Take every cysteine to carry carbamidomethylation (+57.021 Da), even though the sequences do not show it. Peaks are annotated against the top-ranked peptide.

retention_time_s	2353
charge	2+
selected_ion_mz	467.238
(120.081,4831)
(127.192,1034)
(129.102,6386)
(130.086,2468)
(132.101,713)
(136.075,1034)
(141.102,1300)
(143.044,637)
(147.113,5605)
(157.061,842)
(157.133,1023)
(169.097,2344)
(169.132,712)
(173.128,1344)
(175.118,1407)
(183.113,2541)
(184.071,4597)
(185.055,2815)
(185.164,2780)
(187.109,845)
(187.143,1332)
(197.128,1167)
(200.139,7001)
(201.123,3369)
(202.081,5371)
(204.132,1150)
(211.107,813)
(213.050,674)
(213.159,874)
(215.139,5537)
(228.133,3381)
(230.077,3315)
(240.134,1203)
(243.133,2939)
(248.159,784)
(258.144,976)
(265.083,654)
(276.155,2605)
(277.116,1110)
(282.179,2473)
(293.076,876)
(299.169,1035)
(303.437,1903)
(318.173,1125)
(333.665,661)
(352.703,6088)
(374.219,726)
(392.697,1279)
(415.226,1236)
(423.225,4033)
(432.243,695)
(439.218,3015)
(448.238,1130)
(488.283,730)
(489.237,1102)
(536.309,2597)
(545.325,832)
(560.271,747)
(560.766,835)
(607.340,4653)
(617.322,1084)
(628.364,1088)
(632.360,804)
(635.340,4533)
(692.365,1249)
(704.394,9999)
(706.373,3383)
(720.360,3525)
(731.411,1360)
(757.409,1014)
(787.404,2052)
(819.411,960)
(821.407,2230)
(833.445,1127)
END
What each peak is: 704.394 y6, 129.102 y1-H2O, 352.703 y6²⁺, 147.113 y1, 202.081 a2, 120.081 imm. F, 607.340 y5, 423.225 y3, 230.077 b2, 276.155 y2, 536.309 y4, 282.179 PAL internal, 130.086 y1-NH3, 258.144 y2-H2O, 819.411 y7, 213.050 b2-NH3
Call: NDPALFEK
Confidence in the match: 99%
Molecular formula: C42H64N10O14
Monoisotopic mass: 932.4603 Da
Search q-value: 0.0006

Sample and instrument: Proteins were subjected to digestion with trypsin. The fragmentation method was HCD.